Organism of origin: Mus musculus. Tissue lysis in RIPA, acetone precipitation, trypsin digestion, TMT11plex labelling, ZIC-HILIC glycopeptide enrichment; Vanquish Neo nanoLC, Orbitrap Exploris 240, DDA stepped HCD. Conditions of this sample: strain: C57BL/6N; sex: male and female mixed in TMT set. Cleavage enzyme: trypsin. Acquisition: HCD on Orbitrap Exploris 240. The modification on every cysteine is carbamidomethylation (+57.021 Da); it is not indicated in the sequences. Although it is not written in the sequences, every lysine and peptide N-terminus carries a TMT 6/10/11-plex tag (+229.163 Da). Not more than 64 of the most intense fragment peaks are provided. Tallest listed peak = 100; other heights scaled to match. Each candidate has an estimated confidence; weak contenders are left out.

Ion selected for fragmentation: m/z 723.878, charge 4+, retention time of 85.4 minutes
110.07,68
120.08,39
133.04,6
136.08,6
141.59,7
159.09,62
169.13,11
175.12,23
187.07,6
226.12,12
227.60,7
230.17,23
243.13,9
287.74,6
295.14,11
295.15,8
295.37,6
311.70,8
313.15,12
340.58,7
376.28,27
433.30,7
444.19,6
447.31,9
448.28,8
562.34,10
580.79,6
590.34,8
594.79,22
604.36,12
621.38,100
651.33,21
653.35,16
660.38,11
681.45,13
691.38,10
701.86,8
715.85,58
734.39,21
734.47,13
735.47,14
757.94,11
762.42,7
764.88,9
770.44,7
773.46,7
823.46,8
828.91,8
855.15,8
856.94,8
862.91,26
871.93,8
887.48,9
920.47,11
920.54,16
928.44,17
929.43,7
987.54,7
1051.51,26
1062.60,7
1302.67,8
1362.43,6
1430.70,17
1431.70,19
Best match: EFIDWMHLEPQSMVWLPVLHR
Match confidence: 0.99
Could also be: none
Modifications: only the fixed ones | Chemical formula: C133[13C]4H203N32[15N]O32S2 | Calculated monoisotopic mass: 2891.4818 Da | Matched intensity: 66% | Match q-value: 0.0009 | Source protein: Utrophin (Utrn, E9Q6R7) | Protein's organism: Mus musculus | Observed mass: 2891.483 Da
Matched peaks: 175.12 y1+ +R, 621.38 y5+, 734.47 y6+ +L, 920.54 y7+ +W, 734.39 b4+, 920.47 b5+ +W, 1051.51 b6+ +M, 594.79 b7++ +H, 651.33 b8++ +L, 1430.70 b9+ +E, 715.85 b9++, 871.93 b12++ +PQS, 295.15 y2-NH3+, 604.36 y5-NH3+, 862.91 b12-H2O++, 928.44 b13-H2O++, 226.12 PQ internal, 243.13 LE internal, 295.14 PQS-H2O internal, 313.15 PQS internal, 444.19 PQSM internal, 110.07 imm H, 120.08 imm F, 159.09 imm W, 230.17 tag ion, 1431.70 b9+ iso1